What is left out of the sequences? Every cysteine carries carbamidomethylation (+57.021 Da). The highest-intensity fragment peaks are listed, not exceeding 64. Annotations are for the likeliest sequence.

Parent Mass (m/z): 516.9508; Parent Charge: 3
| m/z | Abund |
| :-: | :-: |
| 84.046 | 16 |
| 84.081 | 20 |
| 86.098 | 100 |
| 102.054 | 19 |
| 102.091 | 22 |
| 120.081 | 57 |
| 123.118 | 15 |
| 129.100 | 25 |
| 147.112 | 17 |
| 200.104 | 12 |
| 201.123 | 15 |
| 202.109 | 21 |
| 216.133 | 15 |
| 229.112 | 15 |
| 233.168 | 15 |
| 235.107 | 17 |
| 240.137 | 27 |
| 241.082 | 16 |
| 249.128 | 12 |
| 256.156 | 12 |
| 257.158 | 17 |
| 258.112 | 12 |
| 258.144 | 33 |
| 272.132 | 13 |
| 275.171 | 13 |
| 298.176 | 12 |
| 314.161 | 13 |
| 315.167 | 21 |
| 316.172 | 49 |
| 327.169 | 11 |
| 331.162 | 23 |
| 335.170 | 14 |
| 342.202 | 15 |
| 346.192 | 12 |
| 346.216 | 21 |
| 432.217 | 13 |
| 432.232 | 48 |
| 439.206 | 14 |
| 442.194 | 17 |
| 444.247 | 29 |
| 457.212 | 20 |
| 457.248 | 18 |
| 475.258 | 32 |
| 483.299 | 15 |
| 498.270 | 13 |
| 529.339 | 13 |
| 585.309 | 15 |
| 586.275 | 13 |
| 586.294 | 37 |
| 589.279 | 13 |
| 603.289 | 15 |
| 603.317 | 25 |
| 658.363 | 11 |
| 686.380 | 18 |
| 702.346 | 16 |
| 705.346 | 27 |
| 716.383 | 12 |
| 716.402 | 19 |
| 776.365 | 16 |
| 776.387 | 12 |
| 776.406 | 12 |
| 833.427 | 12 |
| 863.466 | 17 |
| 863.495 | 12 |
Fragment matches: y1 +K (147.112); y2 +Q (275.171); y3 +A (346.216); y4 +E (475.258); y5 +Q (603.317); y6 +L (716.402); y7 +F (863.466); y7^2+ (432.232); b2 +SK (216.133); b3 +D (331.162); b4 +I (444.247); b6 +IE (686.380); b7 +F (833.427); y1-H2O (129.100); y2-H2O (257.158); y2-NH3 (258.144); y4-H2O (457.248); y5-H2O (585.309); y5-NH3 (586.275); y11-H2O^2+ (658.363); b6-NH3^2+ (335.170); internal-AQ (200.104); internal-QE (258.112); internal-DII (342.202); internal-QEAQ (457.212); immonium E-H2O (84.046); immonium K-NH3 (84.081); immonium L/I (86.098); immonium E (102.054); immonium F (120.081)
Best match: SKDIIEFLQEAQK (confidence 99%)
PTMs: none
Theoretical neutral mass: 1547.8195 Da
Mass error: +7.1 ppm
Matched intensity: 55%
Measured neutral mass: 1547.831 Da
Order taken from the database: S1-K2, I5-E6

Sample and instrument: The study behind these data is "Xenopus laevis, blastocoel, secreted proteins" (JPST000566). This one is from Xenopus laevis. Proteins were digested with trypsin.